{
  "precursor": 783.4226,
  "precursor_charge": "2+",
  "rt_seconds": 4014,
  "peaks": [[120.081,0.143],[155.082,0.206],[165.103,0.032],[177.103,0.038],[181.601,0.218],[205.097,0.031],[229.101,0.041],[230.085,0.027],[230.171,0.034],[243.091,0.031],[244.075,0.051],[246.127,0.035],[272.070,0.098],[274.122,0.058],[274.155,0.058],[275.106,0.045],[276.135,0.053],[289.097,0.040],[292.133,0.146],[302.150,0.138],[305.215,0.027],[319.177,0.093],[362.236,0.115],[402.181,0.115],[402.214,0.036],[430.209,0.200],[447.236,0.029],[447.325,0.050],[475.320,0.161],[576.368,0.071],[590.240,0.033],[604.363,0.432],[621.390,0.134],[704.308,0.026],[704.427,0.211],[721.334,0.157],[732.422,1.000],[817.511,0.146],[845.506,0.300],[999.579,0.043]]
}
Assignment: [TMTpro]-GLEQIPGFQC[Carbamidomethyl]L 99%
Formula: C64[13C]7H113N15[15N]2O20S
Intensity explained: 80%
Backbone bonds with an ion: 7 of 10
Protein match: Serine hydrolase RBBP9 (Rbbp9, O88851)
Protein positions: 30-40
Order not shown by the fragments: P6-G7, F8-Q9, C10-L11
Matched peaks:
ion	m/z
b4	732.422
b3	604.363
b5	845.506
a4	704.427
internal PG	155.082
internal PGFQ	430.209
b2	475.320
y6	721.334
a5	817.511
y2	292.133
imm. F	120.081
internal PGF	302.150
y3-H2O	402.181
b1	362.236
a3	576.368
y2-H2O	274.122
internal FQ	276.135
a2	447.325
b7	999.579
internal QC[Carbamidomethyl]	289.097
internal GF-CO	177.103
internal PGFQC[Carbamidomethyl]	590.240
internal GF	205.097
whole tag	305.215
y6-NH3	704.308

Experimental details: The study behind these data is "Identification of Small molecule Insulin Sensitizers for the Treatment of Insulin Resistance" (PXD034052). The sample derives from Mus musculus. Protein digestion was performed with trypsin. MS/MS on Orbitrap Eclipse, fragmentation by HCD.